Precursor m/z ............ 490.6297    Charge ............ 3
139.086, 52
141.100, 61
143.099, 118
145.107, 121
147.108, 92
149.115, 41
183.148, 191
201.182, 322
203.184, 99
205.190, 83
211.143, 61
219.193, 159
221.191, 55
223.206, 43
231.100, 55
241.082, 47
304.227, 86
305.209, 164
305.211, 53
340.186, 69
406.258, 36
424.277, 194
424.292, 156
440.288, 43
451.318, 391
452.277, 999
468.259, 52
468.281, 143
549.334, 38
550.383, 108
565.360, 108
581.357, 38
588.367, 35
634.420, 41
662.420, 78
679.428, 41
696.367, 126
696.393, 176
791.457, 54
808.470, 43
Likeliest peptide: [iTRAQ8plex]-FPIEEVK[iTRAQ8plex] 99%
Modified residues: an iTRAQ 8-plex tag on the N-terminus and an iTRAQ 8-plex tag on K7
Theoretical neutral mass: 1468.8751 Da
Error: -5.3 ppm
Matched intensity: 48%
Bonds covered: 6 of 6
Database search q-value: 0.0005
From protein: glycogen phosphorylase (TEU_05825, A0A097QTT7)
Observed mass: 1468.867 Da
Order not fixed by the main ion series: none
Peaks accounted for: 183.148: internal-PI-28, 211.143: internal-PI, 305.211: whole tag, 340.186: internal-PIE, 424.292: a_1, 451.318: y_1, 452.277: b_1, 549.334: b_2, 550.383: y_2, 634.420: a_3, 662.420: b_3, 679.428: y_3, 791.457: b_4, 808.470: y_4

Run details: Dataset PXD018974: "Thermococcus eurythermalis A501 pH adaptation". This sample is of Thermococcus eurythermalis origin. The proteome of the piezophilic hyperthermophilic archaeon Thermococcus eurythermalis A501 was profiled to study cross-stress adaptation. This dataset covers pH adaptation: cells grown at low pH (pH 4) or high pH (pH 9), compared with optimal conditions (85°C, pH 7, 2.3% NaCl), with four replicate cultures per condition quantified by 8-plex iTRAQ. Sample conditions: strain: A501; material: cells; medium: Thermococcales rich medium; time: mid-exponential phase; mixed conditions: pH 4, pH 7 (control), pH 9; genome: CP008887-CP008888. Digestion protease: trypsin. Data acquired on TripleTOF 5600.